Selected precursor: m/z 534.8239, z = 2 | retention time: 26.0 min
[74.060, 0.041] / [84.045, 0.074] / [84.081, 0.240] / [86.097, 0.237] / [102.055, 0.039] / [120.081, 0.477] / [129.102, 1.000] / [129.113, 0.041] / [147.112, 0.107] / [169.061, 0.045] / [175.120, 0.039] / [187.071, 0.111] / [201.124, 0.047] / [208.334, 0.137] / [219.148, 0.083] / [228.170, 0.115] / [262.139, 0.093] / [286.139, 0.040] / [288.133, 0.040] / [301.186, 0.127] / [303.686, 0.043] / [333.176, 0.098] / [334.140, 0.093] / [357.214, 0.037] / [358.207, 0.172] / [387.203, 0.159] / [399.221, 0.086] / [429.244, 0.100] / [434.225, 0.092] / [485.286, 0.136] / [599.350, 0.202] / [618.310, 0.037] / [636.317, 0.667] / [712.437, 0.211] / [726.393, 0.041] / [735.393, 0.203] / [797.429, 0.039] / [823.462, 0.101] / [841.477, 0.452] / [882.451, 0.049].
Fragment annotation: imm(E-H2O) = 84.045 | imm(K-NH3) = 84.081 | imm(L/I) = 86.097 | imm(E) = 102.055 | y1-H2O = 129.102 | y1 = 147.112 | b2 = 228.170 | y3 = 301.186 | b3 = 357.214 | y4 = 358.207 | y5 = 429.244 | y10 2+ = 485.286 | y7 = 599.350 | y8 = 712.437 | y9-H2O = 823.462 | y9 = 841.477
Assignment: VKELGLAGPGK - 99%
Modifications: none; Precursor error: -0.6 ppm; Bond coverage: 8 of 10; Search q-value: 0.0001

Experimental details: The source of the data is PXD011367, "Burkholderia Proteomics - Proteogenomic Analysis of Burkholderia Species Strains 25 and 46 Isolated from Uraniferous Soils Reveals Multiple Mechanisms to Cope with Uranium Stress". The sample derives from Burkholderia sp. H5.7(2011). Protein cleavage by trypsin. Instrument of acquisition: Q Exactive.